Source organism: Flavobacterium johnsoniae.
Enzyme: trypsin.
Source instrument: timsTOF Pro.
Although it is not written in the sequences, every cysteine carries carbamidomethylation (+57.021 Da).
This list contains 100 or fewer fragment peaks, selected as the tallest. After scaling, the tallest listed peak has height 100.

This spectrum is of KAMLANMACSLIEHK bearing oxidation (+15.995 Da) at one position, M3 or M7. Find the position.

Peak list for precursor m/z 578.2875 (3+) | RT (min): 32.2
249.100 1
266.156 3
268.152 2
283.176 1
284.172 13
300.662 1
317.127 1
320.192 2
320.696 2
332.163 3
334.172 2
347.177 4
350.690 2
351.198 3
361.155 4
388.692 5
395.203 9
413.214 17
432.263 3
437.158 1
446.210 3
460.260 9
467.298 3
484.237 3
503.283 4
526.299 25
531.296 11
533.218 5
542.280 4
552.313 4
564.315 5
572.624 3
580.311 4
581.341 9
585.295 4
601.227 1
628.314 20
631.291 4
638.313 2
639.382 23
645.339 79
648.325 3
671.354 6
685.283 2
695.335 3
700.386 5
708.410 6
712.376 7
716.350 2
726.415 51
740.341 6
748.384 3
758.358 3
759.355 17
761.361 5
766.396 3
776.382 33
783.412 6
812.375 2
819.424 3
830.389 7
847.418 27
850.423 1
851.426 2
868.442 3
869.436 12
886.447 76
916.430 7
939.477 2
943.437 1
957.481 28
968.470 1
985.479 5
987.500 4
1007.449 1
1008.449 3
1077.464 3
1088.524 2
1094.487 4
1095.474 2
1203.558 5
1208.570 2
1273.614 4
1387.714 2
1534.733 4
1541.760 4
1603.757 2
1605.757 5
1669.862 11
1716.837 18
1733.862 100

It sits on M3: KAM[+15.9949]LANMACSLIEHK. On the basis of b4 at 460.260, b5 at 531.296 and b6 at 645.339, the site that fits is M3, not M7.

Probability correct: 99%
Assignments: 284.17 is y2, 413.21 is y3, 526.30 is y4, 639.38 is y5, 320.19 is y5²⁺, 726.42 is y6, 886.45 is y7, 957.48 is y8, 1088.52 is y9, 1273.61 is y11, 347.18 is b3, 460.26 is b4, 531.30 is b5, 266.16 is b5²⁺, 645.34 is b6, 776.38 is b7, 388.69 is b7²⁺, 847.42 is b8, 1007.45 is b9, 1094.49 is b10, 395.20 is y3-H2O, 708.41 is y6-H2O, 868.44 is y7-H2O, 939.48 is y8-H2O, 283.18 is b3-CH4SO, 467.30 is b5-CH4SO, 581.34 is b6-CH4SO, 628.31 is b6-NH3, 759.36 is b7-NH3, 830.39 is b8-NH3, 1077.46 is b10-NH3, 716.35 is b13-H2O²⁺, 432.26 is a4, 748.38 is a7, 819.42 is a8, 317.13 is ANM internal, 332.16 is AM[+15.9949]L internal, 361.16 is CSL internal, 446.21 is M[+15.9949]LAN internal